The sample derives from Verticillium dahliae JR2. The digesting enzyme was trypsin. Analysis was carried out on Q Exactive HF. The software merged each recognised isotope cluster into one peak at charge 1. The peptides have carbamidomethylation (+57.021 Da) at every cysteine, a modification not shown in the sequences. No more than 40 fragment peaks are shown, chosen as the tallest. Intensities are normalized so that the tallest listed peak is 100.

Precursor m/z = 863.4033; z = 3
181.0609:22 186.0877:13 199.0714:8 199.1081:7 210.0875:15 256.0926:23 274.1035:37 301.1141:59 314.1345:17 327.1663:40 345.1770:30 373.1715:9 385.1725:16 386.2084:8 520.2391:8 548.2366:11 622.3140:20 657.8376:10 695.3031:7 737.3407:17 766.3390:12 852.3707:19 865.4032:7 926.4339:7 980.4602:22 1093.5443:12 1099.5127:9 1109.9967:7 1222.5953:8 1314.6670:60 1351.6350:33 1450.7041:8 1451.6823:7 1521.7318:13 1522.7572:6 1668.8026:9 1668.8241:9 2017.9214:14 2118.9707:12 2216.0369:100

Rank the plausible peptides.
ESGVPTDAYFAVEEIKDDGTTTSR
Confidence: 0.99
Alternative assignments: n/a

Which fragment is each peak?
2216.0369 = y20 | 274.1035 = b3 | 1351.6350 = y12 | 345.1770 = a4 | 256.0926 = b3-H2O | 980.4602 = y9 | 622.3140 = y6 | 852.3707 = y8 | 737.3407 = y7 | 314.1345 = int. PTD | 385.1725 = int. PTDA | 2017.9214 = y18 | 1521.7318 = y14 | 1093.5443 = y10 | 2118.9707 = y19 | 548.2366 = int. PTDAY | 373.1715 = b4 | 1668.8026 = y15 | 1099.5127 = y20-H2O++ | 1450.7041 = y13 | 199.0714 = b2-H2O | 1222.5953 = y11 | 695.3031 = int. PTDAYF | 199.1081 = int. PT | 926.4339 = b17++